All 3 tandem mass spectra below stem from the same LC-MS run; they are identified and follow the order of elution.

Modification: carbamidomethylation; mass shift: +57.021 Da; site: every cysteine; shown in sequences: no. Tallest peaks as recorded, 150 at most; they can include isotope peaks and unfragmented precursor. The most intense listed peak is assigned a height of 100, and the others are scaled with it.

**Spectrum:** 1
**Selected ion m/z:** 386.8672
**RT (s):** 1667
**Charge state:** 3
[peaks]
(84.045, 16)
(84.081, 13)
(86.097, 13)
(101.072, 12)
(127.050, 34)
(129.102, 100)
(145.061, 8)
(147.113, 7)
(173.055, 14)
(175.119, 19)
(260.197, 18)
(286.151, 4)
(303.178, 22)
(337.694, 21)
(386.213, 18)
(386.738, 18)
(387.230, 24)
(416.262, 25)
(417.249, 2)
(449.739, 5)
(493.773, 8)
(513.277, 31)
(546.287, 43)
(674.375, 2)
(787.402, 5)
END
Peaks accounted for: y1 175.119 | y2 303.178 | y3 416.262 | y6 787.402 | y8^2+ 493.773 | b2 173.055 | y2-NH3 286.151 | y7-NH3^2+ 449.739 | a2 145.061 | imm. E-H2O 84.045 | imm. K-NH3 84.081 | imm. L/I 86.097 | imm. Q 101.072
Possible sequences:
* GDAKNEQLQR, probability 0.99
Theoretical neutral mass: 1157.5789 Da
Intensity explained: 34%
Bond coverage: 5 of 9
From protein: Threonine--tRNA ligase (thrS, Q88K27)

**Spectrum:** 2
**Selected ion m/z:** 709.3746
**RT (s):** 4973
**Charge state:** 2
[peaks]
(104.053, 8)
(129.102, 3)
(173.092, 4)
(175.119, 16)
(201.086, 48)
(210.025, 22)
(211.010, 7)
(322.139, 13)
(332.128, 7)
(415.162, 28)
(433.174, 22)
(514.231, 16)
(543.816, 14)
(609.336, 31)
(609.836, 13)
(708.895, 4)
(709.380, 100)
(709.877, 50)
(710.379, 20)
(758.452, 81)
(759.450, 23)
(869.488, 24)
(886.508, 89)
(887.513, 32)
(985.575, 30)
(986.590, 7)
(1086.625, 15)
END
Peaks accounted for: y1 175.119 | y7 758.452 | y8 886.508 | y9 985.575 | y10 1086.625 | y10^2+ 543.816 | y11^2+ 609.336 | b2 201.086 | b3 332.128 | b4 433.174 | y8-NH3 869.488 | b4-H2O 415.162 | b5-H2O 514.231 | a2 173.092 | prec^2+ 709.380 | imm. M 104.053 | y11^2+ 13C 609.836 | prec^2+ 13C 709.877 | prec^2+ 13C2 710.379 | y7 13C 759.450 | y8 13C 887.513
Possible sequences:
* AEMTVQGADIVKR, probability 0.99
Theoretical neutral mass: 1416.7395 Da
Intensity explained: 92%
Bond coverage: 6 of 12
From protein: Methyl-accepting chemotaxis protein McpS (mcpS, Q88E10)

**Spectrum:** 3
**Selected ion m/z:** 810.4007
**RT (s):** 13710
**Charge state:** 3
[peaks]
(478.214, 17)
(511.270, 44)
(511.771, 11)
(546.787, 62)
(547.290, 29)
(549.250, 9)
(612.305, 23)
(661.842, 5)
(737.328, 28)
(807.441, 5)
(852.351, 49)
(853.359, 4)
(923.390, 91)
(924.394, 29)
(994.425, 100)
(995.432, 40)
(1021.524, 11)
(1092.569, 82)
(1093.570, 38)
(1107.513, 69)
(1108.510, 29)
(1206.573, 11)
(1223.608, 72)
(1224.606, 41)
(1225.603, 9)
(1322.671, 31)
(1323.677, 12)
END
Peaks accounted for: y4 478.214 | y5 549.250 | y7 737.328 | y8 852.351 | y9 923.390 | y10 994.425 | y11 1107.513 | y12 1206.573 | b8 807.441 | b10 1021.524 | b10^2+ 511.270 | b11 1092.569 | b11^2+ 546.787 | b12 1223.608 | b12^2+ 612.305 | b13 1322.671 | b13^2+ 661.842 | b10^2+ 13C 511.771 | b11^2+ 13C 547.290 | y8 13C 853.359 | y9 13C 924.394 | y10 13C 995.432 | b11 13C 1093.570 | y11 13C 1108.510 | b12 13C 1224.606 | b12 13C2 1225.603 | b13 13C 1323.677
Possible sequences:
* LASHGLDLVDAMVIAADSTASDEK, probability 0.90
Theoretical neutral mass: 2428.1792 Da
Intensity explained: 100%
Bond coverage: 11 of 23
From protein: Dihydroxy-acid dehydratase (ilvD, Q88CQ2)

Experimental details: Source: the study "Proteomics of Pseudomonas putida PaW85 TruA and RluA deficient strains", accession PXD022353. The sample comes from Pseudomonas putida KT2440. The sample was digested using trypsin. Measured on LTQ Orbitrap XL.